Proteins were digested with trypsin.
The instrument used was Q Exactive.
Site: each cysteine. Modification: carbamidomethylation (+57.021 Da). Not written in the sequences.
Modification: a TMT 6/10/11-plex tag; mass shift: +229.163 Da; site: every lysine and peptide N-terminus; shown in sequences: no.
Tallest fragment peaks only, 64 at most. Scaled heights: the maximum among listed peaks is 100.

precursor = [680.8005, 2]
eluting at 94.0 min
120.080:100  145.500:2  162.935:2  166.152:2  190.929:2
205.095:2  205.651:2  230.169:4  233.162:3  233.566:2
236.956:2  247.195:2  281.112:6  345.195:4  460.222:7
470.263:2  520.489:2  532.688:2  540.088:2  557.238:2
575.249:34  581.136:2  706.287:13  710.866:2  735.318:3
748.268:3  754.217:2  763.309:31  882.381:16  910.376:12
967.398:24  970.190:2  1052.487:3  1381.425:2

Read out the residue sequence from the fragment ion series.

Precursor m/z 680.8005, charge 2+, neutral mass 1359.586 Da.

b series, read from the N-terminus, starting from a proton (1.007):
b1 345.195: +344.188 = D with the terminal +229.16
b2 460.222: +115.027 = D
b3 575.249: +115.027 = D
b4 706.287: +131.038 = M
b5 763.309: +57.022 = G
b6 910.376: +147.067 = F
b7 967.398: +57.022 = G
Last b ion to whole peptide (MH+, less water): 375.19 = unidentified residues

That gives DDDMGFG[375.19 Da]; these steps do not settle the rest.

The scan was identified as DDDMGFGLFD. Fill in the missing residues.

- LFD: calculated 375.179, observed 375.19
Its calculated mass is 1359.586 Da, and the precursor gives 1359.586.

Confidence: 0.99
Fragment assignments:
120.08	imm F
205.10	internal-GF
230.17	whole tag
281.11	y2
345.20	b1
460.22	b2
557.24	b3-H2O
575.25	b3
706.29	b4
735.32	a5
763.31	b5
882.38	a6
910.38	b6
967.40	b7